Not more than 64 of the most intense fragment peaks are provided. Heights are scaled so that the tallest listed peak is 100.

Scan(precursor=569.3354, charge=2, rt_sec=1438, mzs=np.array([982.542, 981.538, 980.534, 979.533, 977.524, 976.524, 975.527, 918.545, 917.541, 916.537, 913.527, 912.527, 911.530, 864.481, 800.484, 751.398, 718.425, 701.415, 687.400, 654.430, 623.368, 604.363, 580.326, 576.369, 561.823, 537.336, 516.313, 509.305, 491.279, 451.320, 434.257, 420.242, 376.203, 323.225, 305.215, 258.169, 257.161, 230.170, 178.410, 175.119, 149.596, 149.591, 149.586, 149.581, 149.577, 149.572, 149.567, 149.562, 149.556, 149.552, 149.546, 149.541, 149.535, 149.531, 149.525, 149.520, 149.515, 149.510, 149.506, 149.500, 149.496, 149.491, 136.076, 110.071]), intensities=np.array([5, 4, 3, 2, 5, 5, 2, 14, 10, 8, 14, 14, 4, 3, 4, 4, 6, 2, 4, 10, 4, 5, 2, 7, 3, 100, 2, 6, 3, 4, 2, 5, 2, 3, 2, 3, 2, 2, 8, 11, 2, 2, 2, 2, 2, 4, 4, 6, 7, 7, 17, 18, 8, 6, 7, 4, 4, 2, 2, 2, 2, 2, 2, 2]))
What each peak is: 175.119 y1; 257.161 y2-NH3; 305.215 tag ion; 420.242 b1; 491.279 b2; 537.336 parent-CH4SO++; 576.369 a3; 604.363 b3; 654.430 y6-CH4SO; 687.400 b4-CH4SO; 718.425 y6; 751.398 b4; 800.484 b5-CH4SO; 864.481 b5
Candidates, best first:
1) (tmtpro)-DAIM(ox)IVR: 85%
PTMs: a TMTpro tag on the N-terminus and oxidation on M4 | Calculated monoisotopic mass: 1136.6548 Da | Precursor mass error: +1.3 ppm | Bonds covered: 6 of 6 | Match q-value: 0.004 | Peptide ends: one end was not made by the enzyme

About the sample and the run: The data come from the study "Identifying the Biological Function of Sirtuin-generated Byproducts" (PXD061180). The sample comes from Homo sapiens. HCT116 NP-40 lysates treated 30 min with 1 mM metabolite or water, heated 48-58 °C, soluble fraction pooled, SP3 trypsin/LysC digestion, TMTpro labelling, basic RP fractionation (12 fractions), nanoLC-MS/MS on Orbitrap Fusion Lumos, HCD MS2. Sample conditions: strain: HCT116; material: cell lysate; extract: soluble fraction after 48-58 °C heat gradient; multiplexed treatments: water control, O-acetyl-ADP-ribose, ADP-ribose, nicotinamide, NAD, AMP (1 mM each). Protease used: trypsin. Acquisition details: instrument Orbitrap Fusion Lumos, fragmentation HCD.